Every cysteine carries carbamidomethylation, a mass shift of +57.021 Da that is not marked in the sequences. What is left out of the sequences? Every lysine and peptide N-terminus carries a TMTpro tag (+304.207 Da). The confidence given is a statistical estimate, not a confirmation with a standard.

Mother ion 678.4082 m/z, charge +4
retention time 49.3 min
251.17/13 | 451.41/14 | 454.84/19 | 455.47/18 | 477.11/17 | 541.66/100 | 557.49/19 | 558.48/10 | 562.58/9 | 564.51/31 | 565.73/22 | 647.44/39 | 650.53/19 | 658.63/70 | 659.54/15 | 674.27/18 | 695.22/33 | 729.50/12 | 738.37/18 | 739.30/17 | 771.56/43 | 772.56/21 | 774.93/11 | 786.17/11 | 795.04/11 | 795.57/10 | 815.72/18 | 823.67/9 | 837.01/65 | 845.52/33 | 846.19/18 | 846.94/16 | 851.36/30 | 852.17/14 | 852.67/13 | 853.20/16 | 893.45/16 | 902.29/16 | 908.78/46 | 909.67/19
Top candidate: NTKEPPLSLTIHLTSPVVR
Reliability: very strong
PTMs: only the fixed ones
Elemental formula: C110[13C]14H210N28[15N]4O34
Calculated mass: 2709.6038 Da
Precursor error: -0.1 ppm
Bond coverage: 9 of 18
Observed mass: 2709.604 Da
Interpreted peaks:
- 557.49: y5
- 658.63: y6
- 771.56: y7
- 908.78: y8
- 815.72: y15^2
- 477.11: b3^2
- 541.66: b4^2
- 695.22: b7^2
- 795.04: b9^2
- 845.52: b10^2
- 902.29: b11^2
- 786.17: b9-H2O^2
- 674.27: p-H2O^4
- 659.54: y6 M+1
- 772.56: y7 M+1
- 909.67: y8 M+1

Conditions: This sample is of Mus musculus origin. Proteins were proteolysed with trypsin. Instrument: Orbitrap Eclipse; fragmentation: HCD. Expect fragment mass errors of up to 0.5 m/z.